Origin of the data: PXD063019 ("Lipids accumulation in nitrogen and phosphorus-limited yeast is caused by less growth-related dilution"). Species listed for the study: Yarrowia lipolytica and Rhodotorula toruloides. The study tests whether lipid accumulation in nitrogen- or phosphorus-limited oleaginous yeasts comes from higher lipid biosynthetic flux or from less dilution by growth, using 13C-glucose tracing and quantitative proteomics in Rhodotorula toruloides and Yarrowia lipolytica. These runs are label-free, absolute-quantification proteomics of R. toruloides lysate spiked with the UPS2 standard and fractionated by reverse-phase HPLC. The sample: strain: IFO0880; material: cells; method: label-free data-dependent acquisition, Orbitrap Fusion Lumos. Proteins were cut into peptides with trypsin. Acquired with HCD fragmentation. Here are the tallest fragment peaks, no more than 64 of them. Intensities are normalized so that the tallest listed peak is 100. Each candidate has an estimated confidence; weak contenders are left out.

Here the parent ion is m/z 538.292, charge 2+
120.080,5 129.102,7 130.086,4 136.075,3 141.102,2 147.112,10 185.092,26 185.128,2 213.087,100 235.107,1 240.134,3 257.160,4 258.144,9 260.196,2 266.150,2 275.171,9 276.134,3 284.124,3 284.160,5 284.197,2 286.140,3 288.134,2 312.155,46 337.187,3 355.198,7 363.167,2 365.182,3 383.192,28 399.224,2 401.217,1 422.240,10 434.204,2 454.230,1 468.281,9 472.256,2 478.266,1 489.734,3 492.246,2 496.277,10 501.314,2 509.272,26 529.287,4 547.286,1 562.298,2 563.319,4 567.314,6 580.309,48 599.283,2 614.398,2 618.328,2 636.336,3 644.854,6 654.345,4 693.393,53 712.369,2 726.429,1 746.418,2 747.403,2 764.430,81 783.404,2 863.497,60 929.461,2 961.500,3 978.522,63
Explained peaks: 147.11 -> y1 +K, 275.17 -> y2 +Q, 422.24 -> y3 +F, 509.27 -> y4 +S, 580.31 -> y5 +A, 693.39 -> y6 +L, 764.43 -> y7 +A, 863.50 -> y8 +V, 978.52 -> y9 +D, 213.09 -> b2 +PD, 312.16 -> b3 +V, 383.19 -> b4 +A, 496.28 -> b5 +L, 567.31 -> b6 +A, 654.35 -> b7 +S, 129.10 -> y1-H2O, 130.09 -> y1-NH3, 257.16 -> y2-H2O, 258.14 -> y2-NH3, 492.25 -> y4-NH3, 562.30 -> y5-H2O, 746.42 -> y7-H2O, 747.40 -> y7-NH3, 961.50 -> y9-NH3, 365.18 -> b4-H2O, 478.27 -> b5-H2O, 636.34 -> b7-H2O, 783.40 -> b8-H2O, 185.09 -> a2, 284.16 -> a3, 355.20 -> a4, 468.28 -> a5, 529.29 -> p-H2O²⁺, 185.13 -> AL internal, 235.11 -> SF internal, 276.13 -> FQ internal, 284.20 -> VAL internal, 286.14 -> DVA internal, 363.17 -> SFQ internal, 399.22 -> DVAL internal, 434.20 -> ASFQ internal, 120.08 -> immonium F
Assignment: PDVALASFQK
How sure: 0.99
Molecular formula: C49H78N12O15
Backbone bonds with an ion: 9 of 9
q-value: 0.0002
Residues the ladder does not order: none